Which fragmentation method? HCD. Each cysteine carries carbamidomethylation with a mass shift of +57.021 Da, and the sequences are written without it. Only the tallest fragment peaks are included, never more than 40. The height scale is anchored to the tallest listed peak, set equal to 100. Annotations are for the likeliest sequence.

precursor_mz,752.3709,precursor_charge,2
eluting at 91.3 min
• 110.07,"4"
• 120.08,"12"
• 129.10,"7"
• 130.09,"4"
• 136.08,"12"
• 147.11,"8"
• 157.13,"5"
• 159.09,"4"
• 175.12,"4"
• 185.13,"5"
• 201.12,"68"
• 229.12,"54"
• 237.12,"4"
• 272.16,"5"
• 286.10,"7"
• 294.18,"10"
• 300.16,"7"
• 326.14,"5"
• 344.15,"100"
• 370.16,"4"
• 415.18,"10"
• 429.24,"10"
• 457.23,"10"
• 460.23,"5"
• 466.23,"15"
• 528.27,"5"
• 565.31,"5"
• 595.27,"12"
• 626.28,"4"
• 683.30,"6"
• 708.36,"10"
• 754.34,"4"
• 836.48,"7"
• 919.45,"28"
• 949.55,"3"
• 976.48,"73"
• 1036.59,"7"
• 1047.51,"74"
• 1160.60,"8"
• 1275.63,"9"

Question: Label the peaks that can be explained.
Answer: 147.11 = y1 +K, 294.18 = y2 +F, 466.23 = y4 +GD, 595.27 = y5 +E, 708.36 = y6 +L, 919.45 = y8 +PN, 460.23 = y8^2+, 976.48 = y9 +G, 1047.51 = y10 +A, 1160.60 = y11 +I, 1275.63 = y12 +D, 229.12 = b2 +DL, 344.15 = b3 +D, 457.23 = b4 +I, 528.27 = b5 +A, 129.10 = y1-H2O, 130.09 = y1-NH3, 326.14 = b3-H2O, 201.12 = a2, 429.24 = a4, 157.13 = internal-IA-CO, 185.13 = internal-IA, 300.16 = internal-DIA, 415.18 = internal-LEGD, 626.28 = internal-PNLEGD, 120.08 = immonium F

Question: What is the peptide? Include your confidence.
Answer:
  DLDIAGPNLEGDFK 99%

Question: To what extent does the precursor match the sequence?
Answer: We calculate m/z 752.3699, so the error is +1.3 ppm.

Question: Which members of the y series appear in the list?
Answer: y1, y2, y4, y5, y6, y8, y9, y10, y11 and y12.

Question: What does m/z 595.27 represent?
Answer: m/z 595.27 corresponds to y5, i.e. the last 5 residues (EGDFK), charge 1+.

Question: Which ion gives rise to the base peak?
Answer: The m/z 344.15 peak is b3, meaning the first 3 residues (DLD), charge 1+.